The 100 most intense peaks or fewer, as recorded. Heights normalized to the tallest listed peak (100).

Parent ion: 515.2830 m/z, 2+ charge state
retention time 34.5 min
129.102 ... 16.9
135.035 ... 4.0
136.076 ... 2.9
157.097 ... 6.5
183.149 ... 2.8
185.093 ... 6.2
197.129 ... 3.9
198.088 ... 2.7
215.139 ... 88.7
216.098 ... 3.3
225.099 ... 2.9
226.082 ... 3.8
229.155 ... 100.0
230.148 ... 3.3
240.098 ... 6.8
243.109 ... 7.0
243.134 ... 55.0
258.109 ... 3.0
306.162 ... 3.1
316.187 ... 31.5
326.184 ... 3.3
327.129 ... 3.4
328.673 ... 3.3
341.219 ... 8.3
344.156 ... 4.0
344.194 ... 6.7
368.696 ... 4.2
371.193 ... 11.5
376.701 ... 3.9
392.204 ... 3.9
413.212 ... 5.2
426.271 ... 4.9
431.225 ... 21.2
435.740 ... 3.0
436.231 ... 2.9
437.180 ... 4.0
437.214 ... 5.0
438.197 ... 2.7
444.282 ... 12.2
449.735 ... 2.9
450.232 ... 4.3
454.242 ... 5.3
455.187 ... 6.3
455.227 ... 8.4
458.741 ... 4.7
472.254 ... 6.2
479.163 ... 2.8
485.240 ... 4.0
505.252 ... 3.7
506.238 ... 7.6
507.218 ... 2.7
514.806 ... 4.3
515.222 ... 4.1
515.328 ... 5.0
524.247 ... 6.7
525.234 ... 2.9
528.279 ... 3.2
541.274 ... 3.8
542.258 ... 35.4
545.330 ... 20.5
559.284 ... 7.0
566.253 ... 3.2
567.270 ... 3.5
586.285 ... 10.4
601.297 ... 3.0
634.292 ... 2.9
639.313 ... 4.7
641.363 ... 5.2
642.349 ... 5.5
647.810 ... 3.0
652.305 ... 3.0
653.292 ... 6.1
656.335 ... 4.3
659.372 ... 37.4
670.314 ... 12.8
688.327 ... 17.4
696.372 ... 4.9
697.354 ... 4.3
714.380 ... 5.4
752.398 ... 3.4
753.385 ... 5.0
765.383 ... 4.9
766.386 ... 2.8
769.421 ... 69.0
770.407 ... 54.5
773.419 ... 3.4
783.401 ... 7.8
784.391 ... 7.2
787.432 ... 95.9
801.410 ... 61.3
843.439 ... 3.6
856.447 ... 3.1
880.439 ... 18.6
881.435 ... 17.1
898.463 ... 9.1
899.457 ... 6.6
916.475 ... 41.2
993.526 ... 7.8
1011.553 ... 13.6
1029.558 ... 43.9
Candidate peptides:
1. IEQNTKSPL - confident
Mass error: +1.2 ppm
Bonds covered: 8 of 8
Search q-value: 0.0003
Source protein: Alpha-1-antitrypsin (SERPINA1, P01009)
Position in protein: 399-407
Taxon: Homo sapiens
Neutral mass: 1028.551 Da
Order not fixed by the main ion series: none
Matched peaks:
229.155 → y(2)+
787.432 → y(7)+
215.139 → a(2)+
769.421 → y(7)-H2O+
801.410 → b(7)+
243.134 → b(2)+
770.407 → y(7)-NH3+
1029.558 → precursor+
916.475 → y(8)+
659.372 → y(6)+
316.187 → y(3)+
431.225 → internal NTKS
545.330 → y(5)+
444.282 → y(4)+
371.193 → b(3)+
586.285 → b(5)+
898.463 → b(8)+
783.401 → b(7)-H2O+
784.391 → b(7)-NH3+
243.109 → internal QN
240.098 → internal EQ-H2O
344.194 → internal NTK
157.097 → internal SP-CO
185.093 → internal SP
472.254 → internal QNTK
642.349 → y(6)-NH3+
714.380 → b(6)+
641.363 → y(6)-H2O+
696.372 → b(6)-H2O+
426.271 → y(4)-H2O+
458.741 → y(8)++
697.354 → b(6)-NH3+
450.232 → y(8)-NH3++
485.240 → b(4)+
344.156 → internal QNT
392.204 → b(7)-H2O++
773.419 → a(7)+
230.148 → internal TK
326.184 → internal NTK-H2O
216.098 → internal NT
258.109 → internal EQ
449.735 → b(8)++
198.088 → internal NT-H2O

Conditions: Sample organism: Homo sapiens. Recorded for this sample: material: primary tumor tissue (colon); clinical group: colorectal adenocarcinoma; extract: HLA class I peptides (W6/32 immunoprecipitation). Digestion: none; peptides measured without protease treatment. The instrument used was Orbitrap Ascend.